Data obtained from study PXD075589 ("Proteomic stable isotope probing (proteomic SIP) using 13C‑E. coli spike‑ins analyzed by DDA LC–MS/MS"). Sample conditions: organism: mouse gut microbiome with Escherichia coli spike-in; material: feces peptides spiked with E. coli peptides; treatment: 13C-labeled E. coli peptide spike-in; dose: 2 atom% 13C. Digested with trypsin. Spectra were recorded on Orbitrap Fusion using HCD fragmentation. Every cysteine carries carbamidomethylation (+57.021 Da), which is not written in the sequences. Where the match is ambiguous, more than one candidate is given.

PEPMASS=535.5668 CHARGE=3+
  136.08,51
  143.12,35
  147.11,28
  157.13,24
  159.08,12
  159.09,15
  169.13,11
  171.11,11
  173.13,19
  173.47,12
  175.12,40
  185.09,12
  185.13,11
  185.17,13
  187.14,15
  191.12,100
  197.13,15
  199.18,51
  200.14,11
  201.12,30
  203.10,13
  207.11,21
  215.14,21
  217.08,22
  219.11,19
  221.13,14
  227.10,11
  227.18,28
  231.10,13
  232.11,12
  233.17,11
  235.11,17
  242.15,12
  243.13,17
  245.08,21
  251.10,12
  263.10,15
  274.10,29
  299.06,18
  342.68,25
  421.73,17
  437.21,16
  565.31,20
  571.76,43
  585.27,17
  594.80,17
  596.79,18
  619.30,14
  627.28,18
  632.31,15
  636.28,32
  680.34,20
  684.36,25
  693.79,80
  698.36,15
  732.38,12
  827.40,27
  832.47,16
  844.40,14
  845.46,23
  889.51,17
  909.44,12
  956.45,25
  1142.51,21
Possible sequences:
1. AFDEGEEFDKFDR - 0.99
Modified residues: none; Calculated monoisotopic mass: 1603.6791 Da; Mass error: -0.3 ppm; Share of listed intensity explained: 33%; Bond coverage: 9 of 12; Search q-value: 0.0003; Precursor neutral mass: 1603.679 Da
Assignments: 175.12: y1, 191.12: a2, 219.11: b2, 437.21: y3, 565.31: y4, 571.76: y9^2, 627.28: y10-H2O^2, 636.28: y10^2, 680.34: y5, 693.79: y11^2, 827.40: y6, 956.45: y7, 1142.51: y9